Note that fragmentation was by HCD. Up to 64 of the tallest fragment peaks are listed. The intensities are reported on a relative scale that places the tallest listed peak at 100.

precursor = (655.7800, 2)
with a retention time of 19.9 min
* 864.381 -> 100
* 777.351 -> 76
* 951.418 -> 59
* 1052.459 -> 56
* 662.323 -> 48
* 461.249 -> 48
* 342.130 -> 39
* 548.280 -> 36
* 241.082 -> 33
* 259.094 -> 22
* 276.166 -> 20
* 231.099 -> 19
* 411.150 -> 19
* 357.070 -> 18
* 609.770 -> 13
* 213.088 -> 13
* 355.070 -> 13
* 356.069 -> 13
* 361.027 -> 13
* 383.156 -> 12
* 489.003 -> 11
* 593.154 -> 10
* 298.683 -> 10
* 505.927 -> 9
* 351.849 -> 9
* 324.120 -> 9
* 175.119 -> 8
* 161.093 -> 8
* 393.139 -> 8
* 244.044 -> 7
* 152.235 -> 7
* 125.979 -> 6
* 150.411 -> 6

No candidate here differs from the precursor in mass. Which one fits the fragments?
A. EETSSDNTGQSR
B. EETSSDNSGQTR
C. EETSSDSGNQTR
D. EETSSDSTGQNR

The answer is B, EETSSDNSGQTR.

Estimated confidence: 99%
Peak identities:
  175.119 y1
  276.166 y2
  461.249 y4
  548.280 y5
  662.323 y6
  777.351 y7
  864.381 y8
  951.418 y9
  1052.459 y10
  259.094 b2
  241.082 b2-H2O
  342.130 b3-H2O
  231.099 a2